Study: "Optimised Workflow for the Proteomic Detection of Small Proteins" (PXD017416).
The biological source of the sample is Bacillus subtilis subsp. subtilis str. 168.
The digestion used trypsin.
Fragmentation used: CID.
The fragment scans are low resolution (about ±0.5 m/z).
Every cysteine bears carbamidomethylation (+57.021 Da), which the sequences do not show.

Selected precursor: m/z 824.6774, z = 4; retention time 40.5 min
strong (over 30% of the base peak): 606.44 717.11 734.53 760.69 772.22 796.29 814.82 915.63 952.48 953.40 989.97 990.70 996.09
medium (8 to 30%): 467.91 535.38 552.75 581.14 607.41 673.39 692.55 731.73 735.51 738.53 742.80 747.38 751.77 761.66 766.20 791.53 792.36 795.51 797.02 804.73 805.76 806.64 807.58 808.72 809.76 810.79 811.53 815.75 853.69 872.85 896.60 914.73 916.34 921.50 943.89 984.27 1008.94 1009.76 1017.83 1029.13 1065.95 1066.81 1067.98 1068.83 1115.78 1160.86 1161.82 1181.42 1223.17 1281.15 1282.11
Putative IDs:
1. NPVQLGEKSLVILCSHSGNTPETVKAAAFAR via the M+1 peak, 30%
2. NPVQLGEKSLVILCSHSGN(deam)TPETVKAAAFAR, 20%
3. N(deam)PVQLGEKSLVILCSHSGNTPETVKAAAFAR, 10%
4. NPVQ(deam)LGEKSLVILCSHSGNTPETVKAAAFAR, 10%
Measured neutral mass: 3294.680 Da (M+1 peak)
Peak assignments under the best match:
| m/z | ion |
|---|---|
| 467.91 | y9++ |
| 535.38 | y5 |
| 581.14 | y11++ |
| 606.44 | y6 |
| 607.41 | y6 isotope |
| 717.11 | y14++ |
| 734.53 | y7 |
| 735.51 | y7 isotope |
| 738.53 | b7 |
| 760.69 | y15++ |
| 872.85 | y17++ |
| 915.63 | y26+++ |
| 952.48 | y18++ |
| 1017.83 | b19++ |
| 1065.95 | y20++ |
| 1160.86 | y11 |
| 1161.82 | y11 isotope |
| 1181.42 | b22++ |
| 1281.15 | b24++ |